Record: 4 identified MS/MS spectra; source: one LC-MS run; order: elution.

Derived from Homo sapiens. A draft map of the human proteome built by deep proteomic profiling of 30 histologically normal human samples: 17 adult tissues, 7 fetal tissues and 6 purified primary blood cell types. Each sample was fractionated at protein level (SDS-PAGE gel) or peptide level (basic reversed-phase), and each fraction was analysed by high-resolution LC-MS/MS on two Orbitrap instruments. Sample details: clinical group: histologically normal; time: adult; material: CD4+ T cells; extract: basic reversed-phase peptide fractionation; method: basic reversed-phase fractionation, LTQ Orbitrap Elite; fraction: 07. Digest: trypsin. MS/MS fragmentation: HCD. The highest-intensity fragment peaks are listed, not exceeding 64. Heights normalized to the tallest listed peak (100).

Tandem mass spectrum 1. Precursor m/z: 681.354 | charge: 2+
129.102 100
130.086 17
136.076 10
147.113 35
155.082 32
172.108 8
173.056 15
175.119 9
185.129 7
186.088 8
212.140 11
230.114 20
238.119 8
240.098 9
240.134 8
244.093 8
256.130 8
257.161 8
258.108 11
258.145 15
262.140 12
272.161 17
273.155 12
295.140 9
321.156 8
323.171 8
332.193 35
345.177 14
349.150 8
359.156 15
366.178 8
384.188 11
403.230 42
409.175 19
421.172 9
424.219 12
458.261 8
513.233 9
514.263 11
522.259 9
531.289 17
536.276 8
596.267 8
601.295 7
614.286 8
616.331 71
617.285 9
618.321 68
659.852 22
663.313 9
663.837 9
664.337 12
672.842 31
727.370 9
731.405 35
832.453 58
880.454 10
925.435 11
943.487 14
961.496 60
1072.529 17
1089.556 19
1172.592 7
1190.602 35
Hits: {"[Carbamyl]-KTQETLSQAGQK": "99%"}
Modifications: carbamylation on the N-terminus; Matched intensity: 65%; Measured neutral mass: 1360.693 Da; Order taken from the database: G10-Q11
Peak assignments:
| m/z | ion |
|---|---|
| 129.10 | y1-H2O |
| 130.09 | y1-NH3 |
| 147.11 | y1 |
| 172.11 | b1 |
| 186.09 | GQ internal |
| 230.11 | TQ internal |
| 240.10 | QE-H2O internal |
| 256.13 | b2-NH3 |
| 257.16 | y2-H2O |
| 258.11 | QE internal |
| 258.15 | y2-NH3 |
| 273.16 | b2 |
| 332.19 | y3 |
| 359.16 | TQE internal |
| 384.19 | b3-NH3 |
| 403.23 | y4 |
| 513.23 | b4-NH3 |
| 514.26 | y5-NH3 |
| 531.29 | y5 |
| 536.28 | y10-H2O^2+ |
| 601.30 | y6-NH3 |
| 618.32 | y6 |
| 672.84 | p-NH3^2+ |
| 727.37 | b6-NH3 |
| 731.41 | y7 |
| 832.45 | y8 |
| 943.49 | y9-H2O |
| 961.50 | y9 |
| 1072.53 | y10-NH3 |
| 1089.56 | y10 |
| 1172.59 | y11-H2O |
| 1190.60 | y11 |

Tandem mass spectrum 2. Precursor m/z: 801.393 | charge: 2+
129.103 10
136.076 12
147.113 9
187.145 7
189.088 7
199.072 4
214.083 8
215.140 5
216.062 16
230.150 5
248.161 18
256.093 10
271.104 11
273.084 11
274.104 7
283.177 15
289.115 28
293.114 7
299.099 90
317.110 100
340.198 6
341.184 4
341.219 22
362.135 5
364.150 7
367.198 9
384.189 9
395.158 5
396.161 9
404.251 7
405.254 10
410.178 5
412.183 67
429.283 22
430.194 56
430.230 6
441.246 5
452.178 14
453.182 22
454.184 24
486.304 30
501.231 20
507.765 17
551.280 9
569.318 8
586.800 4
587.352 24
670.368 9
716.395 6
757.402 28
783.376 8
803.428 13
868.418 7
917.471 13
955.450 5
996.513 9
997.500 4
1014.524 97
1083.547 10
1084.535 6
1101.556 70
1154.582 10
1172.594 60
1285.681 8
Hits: {"[Carbamyl]-GDTLASPNSETGPGKK": "99%"}
Modifications: carbamylation on the N-terminus; Matched intensity: 72%; Measured neutral mass: 1600.771 Da; Order taken from the database: G1-D2, P13-K15
Peak assignments:
| m/z | ion |
|---|---|
| 129.10 | y1-H2O |
| 147.11 | y1 |
| 187.15 | TL-CO internal |
| 215.14 | TL internal |
| 216.06 | b2 |
| 283.18 | PGK internal |
| 289.12 | a3 |
| 299.10 | b3-H2O |
| 317.11 | b3 |
| 340.20 | GPGK internal |
| 412.18 | b4-H2O |
| 429.28 | y4 |
| 430.19 | b4 |
| 486.30 | y5 |
| 501.23 | b5 |
| 507.77 | y10^2+ |
| 551.28 | y11^2+ |
| 586.80 | y12^2+ |
| 587.35 | y6 |
| 716.40 | y7 |
| 803.43 | y8 |
| 917.47 | y9 |
| 996.51 | y10-H2O |
| 997.50 | y10-NH3 |
| 1014.52 | y10 |
| 1083.55 | y11-H2O |
| 1084.54 | y11-NH3 |
| 1101.56 | y11 |
| 1154.58 | y12-H2O |
| 1172.59 | y12 |
| 1285.68 | y13 |

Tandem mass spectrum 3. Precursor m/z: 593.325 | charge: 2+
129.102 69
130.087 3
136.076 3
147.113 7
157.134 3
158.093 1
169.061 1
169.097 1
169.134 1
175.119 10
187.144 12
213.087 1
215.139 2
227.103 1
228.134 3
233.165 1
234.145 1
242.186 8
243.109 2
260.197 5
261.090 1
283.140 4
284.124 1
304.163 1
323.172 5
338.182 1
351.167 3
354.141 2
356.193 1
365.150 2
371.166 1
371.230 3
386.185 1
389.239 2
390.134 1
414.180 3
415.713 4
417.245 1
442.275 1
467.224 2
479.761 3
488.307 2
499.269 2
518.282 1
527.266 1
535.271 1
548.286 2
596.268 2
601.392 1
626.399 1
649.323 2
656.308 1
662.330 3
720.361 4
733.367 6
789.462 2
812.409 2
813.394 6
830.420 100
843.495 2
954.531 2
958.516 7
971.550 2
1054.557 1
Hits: {"[Carbamyl]-ALKPANMLER": "99%"}
Modifications: carbamylation on the N-terminus; Matched intensity: 50%; Measured neutral mass: 1184.635 Da; Order taken from the database: A1-L2
Peak assignments:
| m/z | ion |
|---|---|
| 158.09 | y1-NH3 |
| 169.10 | PA internal |
| 175.12 | y1 |
| 228.13 | b2 |
| 242.19 | LK internal |
| 283.14 | PAN internal |
| 304.16 | y2 |
| 414.18 | PANM internal |
| 415.71 | y7^2+ |
| 417.25 | y3 |
| 479.76 | y8^2+ |
| 527.27 | PANML internal |
| 548.29 | y4 |
| 656.31 | PANMLE internal |
| 662.33 | y5 |
| 733.37 | y6 |
| 812.41 | y7-H2O |
| 813.39 | y7-NH3 |
| 830.42 | y7 |
| 958.52 | y8 |

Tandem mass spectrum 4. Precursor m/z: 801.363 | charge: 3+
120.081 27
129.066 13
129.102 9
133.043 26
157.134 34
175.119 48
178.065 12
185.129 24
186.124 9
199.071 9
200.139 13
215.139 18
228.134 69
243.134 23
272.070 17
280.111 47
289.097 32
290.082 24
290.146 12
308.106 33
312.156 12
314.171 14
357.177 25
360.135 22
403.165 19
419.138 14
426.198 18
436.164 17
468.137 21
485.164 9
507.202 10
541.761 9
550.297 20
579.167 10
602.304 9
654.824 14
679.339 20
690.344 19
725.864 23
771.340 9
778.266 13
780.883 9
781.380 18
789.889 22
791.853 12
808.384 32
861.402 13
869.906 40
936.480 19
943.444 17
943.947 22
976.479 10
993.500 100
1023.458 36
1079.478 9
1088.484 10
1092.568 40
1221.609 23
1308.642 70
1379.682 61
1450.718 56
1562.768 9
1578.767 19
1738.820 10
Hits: {"[Carbamyl]-ALEC[Carbamidomethyl]FC[Carbamidomethyl]QAASEVGKEEFLDR": "99%"}
Modifications: carbamylation on the N-terminus, carbamidomethylation on C4 and carbamidomethylation on C6; Matched intensity: 82%; Measured neutral mass: 2401.067 Da; Order taken from the database: A1-L2, F17-L18
Peak assignments:
| m/z | ion |
|---|---|
| 120.08 | Imm-F |
| 133.04 | Imm-C(cam) |
| 175.12 | y1 |
| 186.12 | GK internal |
| 200.14 | a2 |
| 215.14 | LE-CO internal |
| 228.13 | b2 |
| 243.13 | LE internal |
| 272.07 | EC[Carbamidomethyl]-H2O internal |
| 280.11 | C[Carbamidomethyl]F-CO internal |
| 289.10 | C[Carbamidomethyl]Q internal |
| 290.08 | EC[Carbamidomethyl] internal |
| 290.15 | y2 |
| 308.11 | C[Carbamidomethyl]F internal |
| 357.18 | b3 |
| 360.14 | C[Carbamidomethyl]QA internal |
| 403.17 | LEC[Carbamidomethyl] internal |
| 436.16 | FC[Carbamidomethyl]Q internal |
| 468.14 | C[Carbamidomethyl]FC[Carbamidomethyl] internal |
| 507.20 | FC[Carbamidomethyl]QA internal |
| 550.30 | y4 |
| 602.30 | y10-H2O^2+ |
| 654.82 | y11^2+ |
| 679.34 | y5 |
| 690.34 | y12^2+ |
| 725.86 | y13^2+ |
| 780.88 | y14-H2O^2+ |
| 781.38 | y14-NH3^2+ |
| 789.89 | y14^2+ |
| 808.38 | y6 |
| 869.91 | y15^2+ |
| 936.48 | y7 |
| 943.44 | y16^2+ |
| 943.95 | y16^2+ 13C |
| 976.48 | y8-NH3 |
| 993.50 | y8 |
| 1023.46 | y17^2+ |
| 1092.57 | y9 |
| 1221.61 | y10 |
| 1308.64 | y11 |
| 1379.68 | y12 |
| 1450.72 | y13 |
| 1578.77 | y14 |
| 1738.82 | y15 |